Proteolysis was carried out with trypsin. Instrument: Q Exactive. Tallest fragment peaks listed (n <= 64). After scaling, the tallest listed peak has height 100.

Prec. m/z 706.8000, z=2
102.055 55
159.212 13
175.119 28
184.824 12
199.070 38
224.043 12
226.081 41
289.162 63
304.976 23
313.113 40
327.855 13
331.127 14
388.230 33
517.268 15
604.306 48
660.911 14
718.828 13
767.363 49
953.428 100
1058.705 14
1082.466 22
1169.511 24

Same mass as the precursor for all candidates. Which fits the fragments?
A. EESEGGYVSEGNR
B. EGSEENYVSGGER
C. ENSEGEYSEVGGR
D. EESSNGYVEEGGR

The answer is ENSEGEYSEVGGR, option C. Matching the b and y ions to the spectrum gives 2 for A, 3 for B, 10 for C and 2 for D.

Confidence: confident, 99%
Peaks accounted for:
ion	m/z
y1	175.119
y3	289.162
y4	388.230
y5	517.268
y6	604.306
y7	767.363
y9	953.428
y10	1082.466
y11	1169.511
b3	331.127
b2-H2O	226.081
b3-H2O	313.113
a1	102.055